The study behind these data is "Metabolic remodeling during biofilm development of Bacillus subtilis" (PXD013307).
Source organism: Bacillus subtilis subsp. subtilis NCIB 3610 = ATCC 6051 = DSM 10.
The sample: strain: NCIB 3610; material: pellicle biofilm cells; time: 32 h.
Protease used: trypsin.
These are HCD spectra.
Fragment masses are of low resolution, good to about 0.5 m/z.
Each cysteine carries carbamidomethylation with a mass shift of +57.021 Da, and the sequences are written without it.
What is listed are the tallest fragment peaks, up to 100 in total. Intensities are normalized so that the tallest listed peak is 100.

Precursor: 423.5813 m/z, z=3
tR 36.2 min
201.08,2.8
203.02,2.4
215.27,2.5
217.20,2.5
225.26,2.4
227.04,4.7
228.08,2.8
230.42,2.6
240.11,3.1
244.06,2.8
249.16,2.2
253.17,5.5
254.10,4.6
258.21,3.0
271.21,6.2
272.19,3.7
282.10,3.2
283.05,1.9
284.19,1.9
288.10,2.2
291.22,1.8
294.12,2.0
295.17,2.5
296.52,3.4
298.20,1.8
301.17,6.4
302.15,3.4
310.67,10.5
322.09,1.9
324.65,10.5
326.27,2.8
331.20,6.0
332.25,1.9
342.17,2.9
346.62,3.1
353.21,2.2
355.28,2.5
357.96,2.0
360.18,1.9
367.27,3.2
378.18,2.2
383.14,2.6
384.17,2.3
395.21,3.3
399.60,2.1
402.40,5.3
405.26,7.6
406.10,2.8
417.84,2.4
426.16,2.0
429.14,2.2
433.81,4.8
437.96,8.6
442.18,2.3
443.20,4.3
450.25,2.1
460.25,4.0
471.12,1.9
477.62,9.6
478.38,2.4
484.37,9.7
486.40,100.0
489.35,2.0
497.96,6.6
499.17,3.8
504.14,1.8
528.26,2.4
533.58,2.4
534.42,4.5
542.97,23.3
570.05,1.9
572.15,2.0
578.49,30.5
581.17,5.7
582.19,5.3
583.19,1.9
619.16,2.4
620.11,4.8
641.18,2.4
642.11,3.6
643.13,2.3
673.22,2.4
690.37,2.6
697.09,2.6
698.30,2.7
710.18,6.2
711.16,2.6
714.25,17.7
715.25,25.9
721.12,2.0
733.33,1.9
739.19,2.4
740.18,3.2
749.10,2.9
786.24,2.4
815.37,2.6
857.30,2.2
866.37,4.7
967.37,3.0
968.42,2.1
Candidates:
* IAIPALTEERR	secure, 99%
Bonds covered: 7 of 10 | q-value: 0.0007 | Protein match: Ribosome-recycling factor (frr, P81101) | Location: 100-110 | Species: Bacillus subtilis | Residues the ladder does not order: A5-L6, T7-E8
Peaks accounted for: y8^2+ (486.40); y10^2+ (578.49); y9^2+ (542.97); y8^3+ (324.65); y8-H2O^2+ or y8-NH3^2+ (477.62); y7^2+ (437.96); y2 (331.20); y3 (460.25); b4 (395.21); y5 (690.37)